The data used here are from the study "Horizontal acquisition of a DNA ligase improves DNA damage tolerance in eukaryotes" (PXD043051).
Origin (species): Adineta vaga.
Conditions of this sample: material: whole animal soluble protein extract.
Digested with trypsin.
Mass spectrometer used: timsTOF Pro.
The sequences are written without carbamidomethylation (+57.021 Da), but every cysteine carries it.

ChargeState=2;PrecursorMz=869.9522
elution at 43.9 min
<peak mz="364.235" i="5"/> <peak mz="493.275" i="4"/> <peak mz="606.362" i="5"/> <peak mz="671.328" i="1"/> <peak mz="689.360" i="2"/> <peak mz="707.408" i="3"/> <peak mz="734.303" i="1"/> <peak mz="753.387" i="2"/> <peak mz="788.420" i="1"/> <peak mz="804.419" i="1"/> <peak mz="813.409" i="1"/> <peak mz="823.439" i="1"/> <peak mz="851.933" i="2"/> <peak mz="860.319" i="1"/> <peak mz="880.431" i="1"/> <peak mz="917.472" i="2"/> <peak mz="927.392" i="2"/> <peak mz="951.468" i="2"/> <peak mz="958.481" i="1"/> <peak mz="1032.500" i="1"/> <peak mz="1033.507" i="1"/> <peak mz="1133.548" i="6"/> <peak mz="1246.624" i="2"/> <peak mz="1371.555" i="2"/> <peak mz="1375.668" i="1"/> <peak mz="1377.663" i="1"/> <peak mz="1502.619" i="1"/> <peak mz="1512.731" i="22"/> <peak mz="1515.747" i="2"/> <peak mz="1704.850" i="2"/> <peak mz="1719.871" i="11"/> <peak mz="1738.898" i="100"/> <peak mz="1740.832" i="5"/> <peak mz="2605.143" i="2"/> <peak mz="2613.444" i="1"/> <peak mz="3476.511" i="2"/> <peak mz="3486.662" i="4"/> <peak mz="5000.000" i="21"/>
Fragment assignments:
mz,ion
689.36,y6
788.42,y7
917.47,y8
1032.50,y9
1133.55,y10
1246.62,y11
1375.67,y12
1512.73,y13
813.41,y14²⁺
364.24,b3
493.28,b4
606.36,b5
707.41,b6
951.47,b8
753.39,b13²⁺
804.42,b7-H2O
1738.90,p
1033.51,y9 13C
Matches: {"LLHELTDEVNQNVSK": "99%"}
Mods: none | Chemical formula: C74H123N21O27 | Calculated mass: 1737.8897 Da | Cleavages seen: 10 of 14 | Neutral mass: 1737.890 Da